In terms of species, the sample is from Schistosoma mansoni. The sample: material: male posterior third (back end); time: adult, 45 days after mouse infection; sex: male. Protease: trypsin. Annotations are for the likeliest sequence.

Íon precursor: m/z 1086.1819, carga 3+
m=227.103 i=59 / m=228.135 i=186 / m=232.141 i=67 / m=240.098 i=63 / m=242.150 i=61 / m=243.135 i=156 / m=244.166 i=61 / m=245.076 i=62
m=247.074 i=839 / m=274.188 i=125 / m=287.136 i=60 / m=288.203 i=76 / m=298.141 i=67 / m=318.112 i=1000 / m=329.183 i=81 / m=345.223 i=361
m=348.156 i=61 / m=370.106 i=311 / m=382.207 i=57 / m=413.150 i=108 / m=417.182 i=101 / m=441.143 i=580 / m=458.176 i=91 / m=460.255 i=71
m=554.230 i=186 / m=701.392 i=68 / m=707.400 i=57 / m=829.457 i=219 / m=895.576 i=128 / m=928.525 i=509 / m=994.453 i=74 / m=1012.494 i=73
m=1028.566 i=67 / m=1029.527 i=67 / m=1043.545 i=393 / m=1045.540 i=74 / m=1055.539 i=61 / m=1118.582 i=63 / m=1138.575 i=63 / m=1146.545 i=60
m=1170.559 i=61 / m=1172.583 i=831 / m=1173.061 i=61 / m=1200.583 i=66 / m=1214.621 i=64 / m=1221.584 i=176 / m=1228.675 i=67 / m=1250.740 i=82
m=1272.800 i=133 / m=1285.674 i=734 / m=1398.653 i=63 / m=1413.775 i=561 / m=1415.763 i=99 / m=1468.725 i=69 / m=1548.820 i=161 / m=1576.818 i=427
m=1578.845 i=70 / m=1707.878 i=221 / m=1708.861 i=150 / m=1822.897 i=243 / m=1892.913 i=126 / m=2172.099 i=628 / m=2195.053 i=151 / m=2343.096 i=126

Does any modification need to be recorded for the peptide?
No, nothing to report.

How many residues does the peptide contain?
30 residues long.

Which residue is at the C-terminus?
Arginine (R)

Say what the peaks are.
228.135  int VQ
232.141  y2
242.150  int QL
243.135  int LE
245.076  int DE
247.074  b2
287.136  int ATGG
318.112  b3
329.183  int VATG
345.223  y3
417.182  b4
460.255  y4
701.392  y6
707.400  y12^2
829.457  y7
928.525  y8
1043.545  y9
1172.583  y10
1285.674  y11
1413.775  y12
1576.818  y13
1707.878  y14
1822.897  y15
2195.053  y19

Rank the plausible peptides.
DMAVATGGIVFGDEADMYKLEDVQLQDLGR
Confidence in the match: 90%
Alternative assignments: -

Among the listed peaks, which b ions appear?
b2, b3 and b4.

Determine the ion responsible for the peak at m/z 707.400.
Identity of m/z 707.400: y12^2 - the last 12 residues (KLEDVQLQDLGR), charge 2+.

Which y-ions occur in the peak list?
y2, y3, y4, y6, y7, y8, y9, y10, y11, y12, y13, y14, y15 and y19.

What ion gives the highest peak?
Peak m/z 318.112 -> b3: the first 3 residues (DMA), charge 1+.